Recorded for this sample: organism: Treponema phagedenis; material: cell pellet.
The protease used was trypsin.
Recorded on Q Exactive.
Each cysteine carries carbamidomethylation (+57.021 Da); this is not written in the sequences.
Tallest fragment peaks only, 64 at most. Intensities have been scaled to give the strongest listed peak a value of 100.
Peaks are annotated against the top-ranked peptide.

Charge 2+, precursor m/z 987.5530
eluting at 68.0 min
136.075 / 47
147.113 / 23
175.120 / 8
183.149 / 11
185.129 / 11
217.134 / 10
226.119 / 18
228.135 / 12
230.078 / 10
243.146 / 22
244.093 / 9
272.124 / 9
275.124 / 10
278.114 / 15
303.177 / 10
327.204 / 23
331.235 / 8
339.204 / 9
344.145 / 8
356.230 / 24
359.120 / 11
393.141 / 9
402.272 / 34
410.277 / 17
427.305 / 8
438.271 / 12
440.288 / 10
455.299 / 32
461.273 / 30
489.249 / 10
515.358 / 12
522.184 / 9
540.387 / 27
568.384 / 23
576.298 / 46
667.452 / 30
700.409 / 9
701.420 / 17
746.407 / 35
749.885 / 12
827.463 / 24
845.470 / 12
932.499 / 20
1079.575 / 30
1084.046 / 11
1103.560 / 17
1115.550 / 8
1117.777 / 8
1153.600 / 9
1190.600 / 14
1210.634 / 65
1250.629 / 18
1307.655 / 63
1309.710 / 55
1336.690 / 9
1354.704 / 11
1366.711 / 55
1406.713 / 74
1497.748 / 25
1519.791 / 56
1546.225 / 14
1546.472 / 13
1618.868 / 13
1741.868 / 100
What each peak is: y1+ = 147.11; y3+ = 331.24; y4+ = 402.27; y5+ = 515.36; y7+ = 701.42; y11+ = 1103.56; y12+ = 1250.63; y13+ = 1307.66; y14+ = 1406.71; y15+ = 1519.79; y16+ = 1618.87; b2+ = 243.15; b3+ = 356.23; b4+ = 455.30; b5+ = 568.38; b6+ = 667.45; b2-NH3+ = 226.12; b3-NH3+ = 339.20; b4-NH3+ = 438.27; a4+ = 427.31; a5+ = 540.39; NIV internal = 327.20; NIVI internal = 440.29
Assignment: KNIVIVGFDATDDAIAAIK [0.99]
Mods: none
Monoisotopic mass: 1973.0833 Da
Precursor error: +4.1 ppm
Explained intensity: 41%
Bond coverage: 12 of 18
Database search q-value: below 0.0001
Measured neutral mass: 1973.091 Da
Order taken from the database: K1-N2, D9-D12, D13-A14, A17-I18